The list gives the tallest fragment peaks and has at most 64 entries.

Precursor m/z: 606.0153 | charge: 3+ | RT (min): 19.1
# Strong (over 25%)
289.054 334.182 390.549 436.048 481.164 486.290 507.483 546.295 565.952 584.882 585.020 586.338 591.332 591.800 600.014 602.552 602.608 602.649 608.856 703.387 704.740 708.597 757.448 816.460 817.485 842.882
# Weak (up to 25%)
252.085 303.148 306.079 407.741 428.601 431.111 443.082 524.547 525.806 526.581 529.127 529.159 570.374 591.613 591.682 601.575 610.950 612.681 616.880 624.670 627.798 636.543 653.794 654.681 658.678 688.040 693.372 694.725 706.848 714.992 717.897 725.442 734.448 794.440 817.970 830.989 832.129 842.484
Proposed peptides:
1. ALKTRGNTPKYGLIFH	highly likely, 90%
Precursor mass error: +4.7 ppm; Bonds covered: 6 of 15; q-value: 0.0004; Source protein: Nucleolar protein 56 (Nop56, Q9D6Z1); Species: Mus musculus; Measured neutral mass: 1815.024 Da
Fragment ions: y2 303.148; y5 586.338; y14++ 816.460; b5 570.374; b8 842.484; b14++ 757.448; b15++ 830.989; y12-NH3++ 693.372; b10-NH3++ 525.806; precursor-H2O+++ 600.014

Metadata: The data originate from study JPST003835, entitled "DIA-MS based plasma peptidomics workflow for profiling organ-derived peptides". Source species: Mus musculus. Was there a digestion step? No, the peptides were measured without protease treatment. Instrument for these spectra: timsTOF HT.